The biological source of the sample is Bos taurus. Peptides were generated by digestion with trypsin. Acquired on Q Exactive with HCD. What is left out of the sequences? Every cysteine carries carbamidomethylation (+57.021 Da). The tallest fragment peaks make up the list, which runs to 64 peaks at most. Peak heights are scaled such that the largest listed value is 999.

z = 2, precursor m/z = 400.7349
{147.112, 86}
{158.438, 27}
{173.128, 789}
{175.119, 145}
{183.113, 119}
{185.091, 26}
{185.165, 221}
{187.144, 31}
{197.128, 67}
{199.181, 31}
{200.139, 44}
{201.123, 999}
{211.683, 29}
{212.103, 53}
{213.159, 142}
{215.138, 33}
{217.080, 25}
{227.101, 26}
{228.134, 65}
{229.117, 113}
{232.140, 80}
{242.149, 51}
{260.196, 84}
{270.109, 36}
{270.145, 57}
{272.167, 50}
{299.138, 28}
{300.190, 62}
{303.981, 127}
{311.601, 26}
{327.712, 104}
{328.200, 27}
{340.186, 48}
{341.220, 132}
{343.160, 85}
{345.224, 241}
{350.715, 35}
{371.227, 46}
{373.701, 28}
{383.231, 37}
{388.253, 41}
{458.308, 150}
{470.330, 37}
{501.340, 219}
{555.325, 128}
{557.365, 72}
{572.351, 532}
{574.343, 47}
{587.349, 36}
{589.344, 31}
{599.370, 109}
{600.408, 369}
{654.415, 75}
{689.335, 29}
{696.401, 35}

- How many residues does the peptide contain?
  7 residues.

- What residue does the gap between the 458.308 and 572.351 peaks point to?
  Taking the difference yields 114.043, in agreement with asparagine (N), residue mass 114.043.

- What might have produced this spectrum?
  1) DLNILGR - almost certain, 98%

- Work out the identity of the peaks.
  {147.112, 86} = unknown
{158.438, 27} = unknown
{173.128, 789} = unknown
{175.119, 145} = y1
{183.113, 119} = unknown
{185.091, 26} = unknown
{185.165, 221} = unknown
{187.144, 31} = unknown
{197.128, 67} = unknown
{199.181, 31} = unknown
{200.139, 44} = unknown
{201.123, 999} = a2
{211.683, 29} = unknown
{212.103, 53} = unknown
{213.159, 142} = unknown
{215.138, 33} = unknown
{217.080, 25} = unknown
{227.101, 26} = unknown
{228.134, 65} = unknown
{229.117, 113} = b2
{232.140, 80} = y2
{242.149, 51} = unknown
{260.196, 84} = unknown
{270.109, 36} = unknown
{270.145, 57} = unknown
{272.167, 50} = unknown
{299.138, 28} = unknown
{300.190, 62} = unknown
{303.981, 127} = unknown
{311.601, 26} = unknown
{327.712, 104} = unknown
{328.200, 27} = y3-17
{340.186, 48} = unknown
{341.220, 132} = int LNI
{343.160, 85} = b3
{345.224, 241} = y3
{350.715, 35} = unknown
{371.227, 46} = unknown
{373.701, 28} = unknown
{383.231, 37} = unknown
{388.253, 41} = unknown
{458.308, 150} = y4
{470.330, 37} = unknown
{501.340, 219} = unknown
{555.325, 128} = y5-17
{557.365, 72} = unknown
{572.351, 532} = y5
{574.343, 47} = unknown
{587.349, 36} = unknown
{589.344, 31} = unknown
{599.370, 109} = unknown
{600.408, 369} = unknown
{654.415, 75} = unknown
{689.335, 29} = unknown
{696.401, 35} = unknown

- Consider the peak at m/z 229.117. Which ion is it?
  The ion at m/z 229.117 is b2, corresponding to the first 2 residues (DL), charge 1+.

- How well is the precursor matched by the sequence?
  The error is +0.1 ppm relative to the theoretical m/z of 400.7349.